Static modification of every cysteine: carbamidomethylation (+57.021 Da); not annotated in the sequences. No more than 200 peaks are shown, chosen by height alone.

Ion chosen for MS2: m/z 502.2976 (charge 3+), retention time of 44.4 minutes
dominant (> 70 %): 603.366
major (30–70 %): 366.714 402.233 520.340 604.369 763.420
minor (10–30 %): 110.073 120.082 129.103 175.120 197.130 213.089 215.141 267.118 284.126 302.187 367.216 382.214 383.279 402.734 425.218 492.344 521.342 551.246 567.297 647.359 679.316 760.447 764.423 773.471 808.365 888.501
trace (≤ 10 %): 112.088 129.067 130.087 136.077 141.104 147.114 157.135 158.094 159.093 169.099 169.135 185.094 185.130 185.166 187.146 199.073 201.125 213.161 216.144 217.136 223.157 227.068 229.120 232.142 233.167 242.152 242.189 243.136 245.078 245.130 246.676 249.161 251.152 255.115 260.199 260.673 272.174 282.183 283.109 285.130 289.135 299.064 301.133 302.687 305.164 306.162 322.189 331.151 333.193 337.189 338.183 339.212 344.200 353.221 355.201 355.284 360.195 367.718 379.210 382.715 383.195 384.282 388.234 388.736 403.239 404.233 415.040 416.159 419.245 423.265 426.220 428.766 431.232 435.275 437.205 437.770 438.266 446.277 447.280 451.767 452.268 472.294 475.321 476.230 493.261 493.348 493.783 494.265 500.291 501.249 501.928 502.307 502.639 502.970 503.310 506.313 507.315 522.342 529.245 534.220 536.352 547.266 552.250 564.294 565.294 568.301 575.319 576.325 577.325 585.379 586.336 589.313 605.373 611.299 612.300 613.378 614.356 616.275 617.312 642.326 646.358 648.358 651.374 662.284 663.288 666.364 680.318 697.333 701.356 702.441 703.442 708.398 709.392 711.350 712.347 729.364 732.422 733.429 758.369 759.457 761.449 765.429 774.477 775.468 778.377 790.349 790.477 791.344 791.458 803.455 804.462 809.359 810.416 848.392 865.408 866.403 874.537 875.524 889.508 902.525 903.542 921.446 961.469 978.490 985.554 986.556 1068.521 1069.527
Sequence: RLLHPDAVPALFR, probability 99%
Modified residues: none
Formula: C70H113N21O16
Error: +2.4 ppm
Explained intensity: 51%
Bond coverage: 10 of 12
Source protein: Interleukin-17 receptor C (IL17RC, Q8NAC3)
Measured neutral mass: 1503.871 Da
Order not fixed by the main ion series: R1-L3
Peaks accounted for:
| m/z | ion |
|---|---|
| 110.07 | imm H |
| 112.09 | imm R-NH3 |
| 120.08 | imm F |
| 141.10 | PA-CO internal |
| 157.14 | AL-CO internal |
| 158.09 | y1-NH3 |
| 169.10 | PA internal |
| 169.14 | VP-CO internal |
| 175.12 | y1 |
| 185.09 | PD-CO internal |
| 185.13 | AL internal |
| 197.13 | VP internal |
| 213.09 | PD internal |
| 223.16 | LH-CO internal |
| 251.15 | LH internal |
| 260.67 | b4^2+ |
| 282.18 | PAL internal |
| 284.13 | PDA internal |
| 285.13 | PDA internal 13C |
| 302.19 | y5^2+ |
| 302.69 | y5^2+ 13C |
| 305.16 | y2-NH3 |
| 322.19 | y2 |
| 355.28 | a3 |
| 366.71 | b6^2+ |
| 367.22 | b6^2+ 13C |
| 367.72 | b6^2+ 13C2 |
| 383.20 | PDAV internal |
| 383.28 | b3 |
| 384.28 | b3 13C |
| 402.23 | b7^2+ |
| 402.73 | b7^2+ 13C |
| 403.24 | b7^2+ 13C2 |
| 435.28 | y3 |
| 451.77 | b8^2+ |
| 452.27 | b8^2+ 13C |
| 492.34 | a4 |
| 493.35 | a4 13C |
| 500.29 | b9^2+ |
| 506.31 | y4 |
| 507.32 | y4 13C |
| 520.34 | b4 |
| 521.34 | b4 13C |
| 522.34 | b4 13C2 |
| 586.34 | y5-NH3 |
| 603.37 | y5 |
| 604.37 | y5 13C |
| 605.37 | y5 13C2 |
| 702.44 | y6 |
| 703.44 | y6 13C |
| 732.42 | b6 |
| 733.43 | b6 13C |
| 773.47 | y7 |
| 774.48 | y7 13C |
| 775.47 | a7 |
| 803.46 | b7 |
| 804.46 | b7 13C |
| 874.54 | a8 |
| 888.50 | y8 |
| 889.51 | y8 13C |
| 902.53 | b8 |
| 985.55 | y9 |
| 986.56 | y9 13C |

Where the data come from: Species of origin: Homo sapiens. The spectra were recorded with HCD fragmentation.